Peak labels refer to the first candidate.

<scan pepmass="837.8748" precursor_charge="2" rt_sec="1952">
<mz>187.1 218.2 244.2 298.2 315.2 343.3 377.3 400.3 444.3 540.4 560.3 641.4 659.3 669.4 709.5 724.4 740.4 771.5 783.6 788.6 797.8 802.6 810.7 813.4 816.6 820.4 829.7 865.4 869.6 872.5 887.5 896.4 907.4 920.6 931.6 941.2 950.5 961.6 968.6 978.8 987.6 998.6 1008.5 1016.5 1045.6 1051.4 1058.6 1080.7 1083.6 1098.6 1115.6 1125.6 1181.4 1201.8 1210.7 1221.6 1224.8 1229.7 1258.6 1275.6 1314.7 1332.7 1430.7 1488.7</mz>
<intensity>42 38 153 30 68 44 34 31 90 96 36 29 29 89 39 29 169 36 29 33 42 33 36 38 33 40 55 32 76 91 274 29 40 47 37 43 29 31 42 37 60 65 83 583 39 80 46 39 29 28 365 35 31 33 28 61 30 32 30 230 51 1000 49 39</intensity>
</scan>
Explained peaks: {"y3": 377.3, "y4": 540.4, "y5": 669.4, "y6": 740.4, "y7": 887.5, "y7²⁺": 444.3, "y8": 1016.5, "y9": 1115.6, "y10": 1275.6, "y11": 1332.7, "y13": 1488.7, "b2": 187.1, "b3": 244.2, "b4": 343.3, "b5": 400.3, "b6": 560.3, "b7": 659.3, "y8-H2O": 998.6, "y9-NH3": 1098.6, "y10-NH3": 1258.6, "y11-H2O": 1314.7, "b7-H2O": 641.4, "a4": 315.2, "a9": 907.4}
Peptide call: DAGVGC[Carbamidomethyl]VEFAEYTTR [very high, 99%]
PTMs: carbamidomethylation on C6
Molecular formula: C71H107N19O26S
Precursor error: -0.3 ppm
Bond coverage: 11 of 14
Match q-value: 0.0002
Residues whose order the peaks leave open: D1-A2, T13-R15

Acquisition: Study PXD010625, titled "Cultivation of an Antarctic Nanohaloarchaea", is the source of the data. The sample: run type: fraction series; organism: Candidatus Nanohaloarchaeum antarcticus with Halorubrum lacusprofundi (enrichment co-culture); material: cells (whole cell protein extract); extract: SDS-PAGE gel slice, in-gel trypsin digest; fraction: gel slice below 52 kDa. Proteins were subjected to digestion with trypsin. The mass spectrometer used for acquisition was Orbitrap Fusion Lumos. The fragment scans are low resolution (about ±0.5 m/z).